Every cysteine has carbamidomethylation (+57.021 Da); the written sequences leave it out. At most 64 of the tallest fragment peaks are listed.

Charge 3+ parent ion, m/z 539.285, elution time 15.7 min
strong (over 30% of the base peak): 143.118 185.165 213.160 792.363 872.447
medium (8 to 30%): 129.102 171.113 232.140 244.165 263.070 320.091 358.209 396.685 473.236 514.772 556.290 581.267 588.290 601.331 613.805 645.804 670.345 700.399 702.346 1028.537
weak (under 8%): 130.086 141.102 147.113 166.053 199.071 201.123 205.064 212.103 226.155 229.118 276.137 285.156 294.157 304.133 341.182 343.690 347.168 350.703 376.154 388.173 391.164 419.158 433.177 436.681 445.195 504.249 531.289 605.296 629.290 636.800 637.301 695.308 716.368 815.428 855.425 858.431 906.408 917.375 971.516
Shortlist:
- IVLN(+0.98)M(+15.99)GVGDVKDNPK (confidence 99%)
Calculated mass: 1614.8287 Da
Explained intensity: 68%
Species: Acetivibrio thermocellus
Order not fixed by the main ion series: I1-V2
Marked peaks: a2+ at 185.165, y8+ at 872.447, b2+ at 213.160, y12++ at 645.804, y2+ at 244.165, y10+ at 1028.537, y11++ at 588.290, y1-H2O+ at 129.102, y13++ at 702.346, y6+ at 700.399, y5+ at 601.331, y12-CH4SO++ at 613.805, y13-CH4SO++ at 670.345, internal N(+0.98)M(+15.99)G at 320.091, internal N(+0.98)M(+15.99) at 263.070, y3+ at 358.209, y4+ at 473.236, y10++ at 514.772, y11-CH4SO++ at 556.290, internal LN(+0.98) at 229.118, y2-H2O+ at 226.155, y1+ at 147.113, y6++ at 350.703, y7+ at 815.428, internal NP at 212.103, internal M(+15.99)GV at 304.133, internal M(+15.99)G at 205.064, internal LN(+0.98)M(+15.99) at 376.154, y1-NH3+ at 130.086, y9+ at 971.516, internal N(+0.98)M(+15.99)GV at 419.158, y12-H2O++ M+1 at 637.301, internal LN(+0.98)M(+15.99)G at 433.177, y3-NH3+ at 341.182, internal LN(+0.98)-CO at 201.123, y8-NH3+ at 855.425, y12-H2O++ at 636.800

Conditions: Sample details: organism: SEM1b microbial consortium (Ruminiclostridium thermocellum, Coprothermobacter proteolyticus, Methanothermobacter thermautotrophicus and others); material: cells from culture; medium: spruce cellulose medium; time: 13 h. Proteins were subjected to digestion with trypsin. Instrument = Q Exactive; fragmentation = HCD.